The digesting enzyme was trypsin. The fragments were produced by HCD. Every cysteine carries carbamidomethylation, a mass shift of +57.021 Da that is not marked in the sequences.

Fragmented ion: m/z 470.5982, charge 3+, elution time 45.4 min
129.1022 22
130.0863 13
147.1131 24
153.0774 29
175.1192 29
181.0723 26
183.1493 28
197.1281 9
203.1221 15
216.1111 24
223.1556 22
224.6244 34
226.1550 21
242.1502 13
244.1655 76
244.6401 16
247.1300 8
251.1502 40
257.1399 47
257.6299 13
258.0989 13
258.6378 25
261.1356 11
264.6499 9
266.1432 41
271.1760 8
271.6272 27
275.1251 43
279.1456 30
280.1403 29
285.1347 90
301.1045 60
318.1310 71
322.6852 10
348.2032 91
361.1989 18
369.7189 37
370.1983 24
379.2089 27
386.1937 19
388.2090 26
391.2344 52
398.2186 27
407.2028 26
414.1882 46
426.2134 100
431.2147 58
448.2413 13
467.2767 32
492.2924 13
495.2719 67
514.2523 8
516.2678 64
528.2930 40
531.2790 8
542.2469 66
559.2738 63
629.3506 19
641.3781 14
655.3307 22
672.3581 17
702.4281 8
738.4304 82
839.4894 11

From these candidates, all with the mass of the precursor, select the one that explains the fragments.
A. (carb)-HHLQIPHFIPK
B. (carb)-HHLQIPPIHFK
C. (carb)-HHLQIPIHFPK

C, which is (carb)-HHLQIPIHFPK. b and y ions matched to peaks: 12 for A, 11 for B and 15 for C.

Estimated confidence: 99%
Annotated peaks:
y1: 147.1131
y2: 244.1655
y3: 391.2344
y4: 528.2930
y4++: 264.6499
y5: 641.3781
y6: 738.4304
y6++: 369.7189
b1: 181.0723
b2: 318.1310
b3: 431.2147
b3++: 216.1111
b4: 559.2738
b4++: 280.1403
b5: 672.3581
y1-H2O: 129.1022
y1-NH3: 130.0863
y2-H2O: 226.1550
b4-NH3: 542.2469
b4-NH3++: 271.6272
b5-NH3: 655.3307
a1: 153.0774
a4: 531.2790
int(PIH): 348.2032
int(HLQ): 379.2089
int(IHF): 398.2186
int(HLQI): 492.2924
int(PIHF): 495.2719